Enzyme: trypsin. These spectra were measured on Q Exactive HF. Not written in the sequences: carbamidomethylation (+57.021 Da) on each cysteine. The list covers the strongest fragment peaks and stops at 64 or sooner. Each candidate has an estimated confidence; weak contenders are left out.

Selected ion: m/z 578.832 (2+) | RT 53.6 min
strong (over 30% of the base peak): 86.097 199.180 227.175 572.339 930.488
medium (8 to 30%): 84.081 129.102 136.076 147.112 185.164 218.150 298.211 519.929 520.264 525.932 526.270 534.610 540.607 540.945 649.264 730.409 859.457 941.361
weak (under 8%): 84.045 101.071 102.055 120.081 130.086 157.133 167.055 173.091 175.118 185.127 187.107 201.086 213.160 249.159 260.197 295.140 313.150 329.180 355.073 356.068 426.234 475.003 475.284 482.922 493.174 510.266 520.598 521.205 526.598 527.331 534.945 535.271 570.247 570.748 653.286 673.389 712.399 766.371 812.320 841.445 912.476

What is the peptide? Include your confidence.
LIAEGTPSQLK 99%

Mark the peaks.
{"Imm-E-H2O": 84.045, "Imm-K-NH3": 84.081, "Imm-L/I": 86.097, "Imm-Q": 101.071, "Imm-E": 102.055, "y1-H2O": 129.102, "y1-NH3": 130.086, "y1": 147.112, "internal IA-CO": 157.133, "internal AE-CO": 173.091, "internal IA": 185.127, "a2": 199.180, "internal AE": 201.086, "b2": 227.175, "y2": 260.197, "internal PSQ-H2O": 295.140, "b3": 298.211, "internal PSQ": 313.150, "internal SQL": 329.180, "internal PSQL": 426.234, "y4": 475.284, "y5": 572.339, "y6": 673.389, "y7-H2O": 712.399, "y7": 730.409, "y8-H2O": 841.445, "y8": 859.457, "y9-H2O": 912.476, "y9": 930.488}

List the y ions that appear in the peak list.
y1, y2, y4, y5, y6, y7, y8 and y9.